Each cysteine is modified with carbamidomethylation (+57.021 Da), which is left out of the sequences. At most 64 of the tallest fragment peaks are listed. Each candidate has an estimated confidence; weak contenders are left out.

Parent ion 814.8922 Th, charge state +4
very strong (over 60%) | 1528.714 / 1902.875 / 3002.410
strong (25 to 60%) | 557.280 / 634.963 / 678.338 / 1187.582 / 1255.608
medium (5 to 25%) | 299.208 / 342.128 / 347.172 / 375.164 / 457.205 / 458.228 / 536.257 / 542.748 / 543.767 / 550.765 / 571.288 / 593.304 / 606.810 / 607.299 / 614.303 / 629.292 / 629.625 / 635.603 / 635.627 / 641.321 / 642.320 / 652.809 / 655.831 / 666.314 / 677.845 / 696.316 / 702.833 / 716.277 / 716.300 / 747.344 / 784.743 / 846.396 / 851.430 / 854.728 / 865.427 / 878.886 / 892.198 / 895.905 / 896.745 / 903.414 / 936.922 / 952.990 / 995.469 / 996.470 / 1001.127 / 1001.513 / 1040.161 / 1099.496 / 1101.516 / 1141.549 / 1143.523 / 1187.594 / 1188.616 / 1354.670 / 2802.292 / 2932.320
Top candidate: AAIAELQSHGYNVPNYPEDPQNDSEKEIK [90%]
Calculated mass: 3255.5320 Da | Precursor error: +2.4 ppm | Cleavages seen: 9 of 28 | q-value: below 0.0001 | From protein: Isocitrate dehydrogenase [NADP] (SAMN05444388_10679, A0A1M5PWD0) | Protein positions: 96-124 | Precursor neutral mass: 3255.540 Da | Order not shown by the fragments: A1-I3, A4-L6, Q7-Y11, P17-D19, P20-K29
Peaks accounted for: 1187.594: y10, 1528.714: y13, 846.396: y14 2+, 903.414: y15 2+, 1902.875: y16, 634.963: y16 3+, 896.745: y23 3+, 1001.127: y26 3+, 571.288: b11 2+, 1255.608: b12, 1354.670: b13, 677.845: b13 2+, 342.128: PED internal, 375.164: PNY internal, 458.228: ELQS internal

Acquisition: Organism(s): Flavobacterium johnsoniae. The sample: medium: CYE medium. The digesting enzyme was trypsin. Measured on timsTOF Pro.